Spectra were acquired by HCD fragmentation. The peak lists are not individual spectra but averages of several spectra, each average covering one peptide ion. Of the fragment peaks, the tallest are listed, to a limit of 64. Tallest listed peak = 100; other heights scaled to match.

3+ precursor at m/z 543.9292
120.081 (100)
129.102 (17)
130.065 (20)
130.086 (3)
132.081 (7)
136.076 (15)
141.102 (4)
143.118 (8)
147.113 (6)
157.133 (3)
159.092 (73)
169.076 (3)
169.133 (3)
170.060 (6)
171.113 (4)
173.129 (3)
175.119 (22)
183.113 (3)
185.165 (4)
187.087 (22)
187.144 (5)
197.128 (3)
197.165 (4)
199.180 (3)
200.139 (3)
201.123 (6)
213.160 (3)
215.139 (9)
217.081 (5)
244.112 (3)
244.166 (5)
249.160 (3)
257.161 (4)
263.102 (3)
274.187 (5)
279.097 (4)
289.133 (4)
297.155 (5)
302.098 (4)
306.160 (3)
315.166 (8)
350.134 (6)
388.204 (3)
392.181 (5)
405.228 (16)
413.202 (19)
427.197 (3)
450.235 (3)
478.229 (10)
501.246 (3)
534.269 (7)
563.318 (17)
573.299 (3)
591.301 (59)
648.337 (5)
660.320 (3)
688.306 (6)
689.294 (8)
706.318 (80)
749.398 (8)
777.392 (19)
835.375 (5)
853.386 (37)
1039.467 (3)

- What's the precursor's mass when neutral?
  1628.766 Da. Working: subtract the proton mass 1.00728 from the m/z, then multiply by 3.

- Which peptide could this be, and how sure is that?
  KADYIWFN(deam)GEMVR
Chance of being right: 99%

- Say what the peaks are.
  175.119 [y1 +R]; 274.187 [y2 +V]; 405.228 [y3 +M]; 534.269 [y4 +E]; 706.318 [y6 +N(deam)G]; 853.386 [y7 +F]; 427.197 [y7 2+]; 200.139 [b2 +KA]; 315.166 [b3 +D]; 478.229 [b4 +Y]; 777.392 [b6 +IW]; 257.161 [y2-NH3]; 388.204 [y3-NH3]; 688.306 [y6-H2O]; 689.294 [y6-NH3]; 835.375 [y7-H2O]; 183.113 [b2-NH3]; 297.155 [b3-H2O]; 573.299 [b5-H2O]; 450.235 [a4]; 749.398 [a6]; 263.102 [internal FN(deam)]; 279.097 [internal DY]; 302.098 [internal N(deam)GE]; 350.134 [internal ADY]; 392.181 [internal DYI]; 120.081 [imm. F]; 136.076 [imm. Y]; 159.092 [imm. W]